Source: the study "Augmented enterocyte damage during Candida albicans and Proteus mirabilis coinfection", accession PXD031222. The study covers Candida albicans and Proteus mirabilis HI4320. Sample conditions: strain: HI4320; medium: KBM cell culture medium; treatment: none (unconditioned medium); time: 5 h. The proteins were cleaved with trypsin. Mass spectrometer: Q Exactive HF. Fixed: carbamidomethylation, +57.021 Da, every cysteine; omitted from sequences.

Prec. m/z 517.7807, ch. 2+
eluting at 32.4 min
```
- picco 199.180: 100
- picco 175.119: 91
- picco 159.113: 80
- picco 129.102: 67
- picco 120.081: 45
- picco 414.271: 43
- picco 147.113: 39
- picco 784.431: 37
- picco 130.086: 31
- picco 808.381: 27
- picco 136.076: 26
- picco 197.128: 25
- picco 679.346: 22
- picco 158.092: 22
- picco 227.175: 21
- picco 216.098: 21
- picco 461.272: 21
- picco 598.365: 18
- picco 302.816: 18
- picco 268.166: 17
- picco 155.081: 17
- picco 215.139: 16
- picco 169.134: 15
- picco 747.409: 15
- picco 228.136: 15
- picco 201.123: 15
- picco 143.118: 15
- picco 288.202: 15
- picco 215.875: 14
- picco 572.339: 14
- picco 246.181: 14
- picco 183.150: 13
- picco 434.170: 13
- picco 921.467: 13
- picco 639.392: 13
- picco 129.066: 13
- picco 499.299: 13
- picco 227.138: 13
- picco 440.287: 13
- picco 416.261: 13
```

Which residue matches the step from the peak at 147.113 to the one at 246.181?
The residue matching the gap of 99.068 is valine (V), residue mass 99.068.

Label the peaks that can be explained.
mz,ion
147.113,y1
246.181,y2
461.272,y4
679.346,y6
808.381,y7
921.467,y8
227.175,b2
129.102,y1-H2O
130.086,y1-NH3
199.180,a2
434.170,int(SMSQ)

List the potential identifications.
ILESMSQVK
How sure: secure, 99%
Also possible: none close